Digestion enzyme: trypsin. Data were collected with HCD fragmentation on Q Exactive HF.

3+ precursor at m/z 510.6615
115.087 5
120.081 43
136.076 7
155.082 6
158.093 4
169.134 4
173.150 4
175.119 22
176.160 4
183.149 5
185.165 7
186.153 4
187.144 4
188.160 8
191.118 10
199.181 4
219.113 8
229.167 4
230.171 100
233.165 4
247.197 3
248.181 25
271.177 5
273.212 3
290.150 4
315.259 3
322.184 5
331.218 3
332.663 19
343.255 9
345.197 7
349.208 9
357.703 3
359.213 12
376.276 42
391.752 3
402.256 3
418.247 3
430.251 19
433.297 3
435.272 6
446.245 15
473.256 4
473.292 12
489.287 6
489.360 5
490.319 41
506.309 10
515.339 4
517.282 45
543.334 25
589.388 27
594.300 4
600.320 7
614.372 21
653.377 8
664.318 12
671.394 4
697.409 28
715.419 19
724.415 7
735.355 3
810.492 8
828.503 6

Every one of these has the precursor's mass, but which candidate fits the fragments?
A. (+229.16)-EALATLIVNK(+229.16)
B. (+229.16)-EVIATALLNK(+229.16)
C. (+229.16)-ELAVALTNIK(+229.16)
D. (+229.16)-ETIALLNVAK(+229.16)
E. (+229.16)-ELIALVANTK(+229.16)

A fits best.

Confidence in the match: near certain
Peaks accounted for:
y1 376.276
y2 490.319
y3 589.388
b1 359.213
b2 430.251
b3 543.334
b4 614.372
b5 715.419
b6 828.503
y2-NH3 473.292
b5-H2O 697.409
b6-H2O 810.492
a1 331.218
a2 402.256
a3 515.339
intact tag 230.171